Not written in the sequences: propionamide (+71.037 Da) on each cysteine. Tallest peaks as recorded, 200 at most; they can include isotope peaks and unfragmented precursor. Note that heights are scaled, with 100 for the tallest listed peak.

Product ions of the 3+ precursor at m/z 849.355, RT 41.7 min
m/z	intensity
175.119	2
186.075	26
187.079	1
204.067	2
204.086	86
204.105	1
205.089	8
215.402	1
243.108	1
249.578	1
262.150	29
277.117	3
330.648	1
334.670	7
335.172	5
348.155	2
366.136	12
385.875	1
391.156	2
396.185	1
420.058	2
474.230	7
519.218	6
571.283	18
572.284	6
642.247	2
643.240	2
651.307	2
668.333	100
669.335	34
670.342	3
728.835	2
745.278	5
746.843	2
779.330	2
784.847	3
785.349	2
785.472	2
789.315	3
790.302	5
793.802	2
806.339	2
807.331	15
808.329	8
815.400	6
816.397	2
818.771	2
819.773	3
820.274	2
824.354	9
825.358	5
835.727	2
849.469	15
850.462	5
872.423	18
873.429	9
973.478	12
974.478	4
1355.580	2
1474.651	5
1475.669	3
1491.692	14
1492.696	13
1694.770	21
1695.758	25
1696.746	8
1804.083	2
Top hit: FEN[Glycan:HexNAc2Hex4]QTGFPPPDSR (prob. 90%)
Modified residues: an N-glycan of composition HexNAc2Hex4 on N3 | Monoisotopic mass: 2545.0490 Da | Explained intensity: 81% | Backbone bonds with an ion: 10 of 12 | Source protein: Versican core protein (VCAN, P13611) | Position in protein: 328-340 | Precursor neutral mass: 2545.043 Da
What each peak is: 175.119 [y1], 262.150 [y2], 474.230 [y4], 571.283 [y5], 668.333 [y6], 334.670 [y6^2], 815.400 [y7], 872.423 [y8], 973.478 [y9], 277.117 [b2], 391.156 [b3], 519.218 [b4], 824.354 [b7], 651.307 [y6-17], 806.339 [b7-18], 807.331 [b7-17], 186.075 [oxonium HexNAc-H2O], 204.086 [oxonium HexNAc], 366.136 [oxonium HexHexNAc], 1491.692 [Y0], 1694.770 [Y1], 243.108 [internal NQ], 187.079 [oxonium HexNAc-H2O+i], 205.089 [oxonium HexNAc+i], 335.172 [y6^2+i], 572.284 [y5+i], 669.335 [y6+i], 670.342 [y6+2i], 808.329 [b7-17+i], 816.397 [y7+i], 825.358 [b7+i], 873.429 [y8+i], 974.478 [y9+i], 1492.696 [Y0+i]

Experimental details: Taxonomy: Homo sapiens. Sample conditions: material: brain tissue, Brodmann area 39; extract: sarkosyl-insoluble fraction; clinical group: progressive supranuclear palsy. The digestion used trypsin. Spectra from Q Exactive HF, fragmentation method HCD.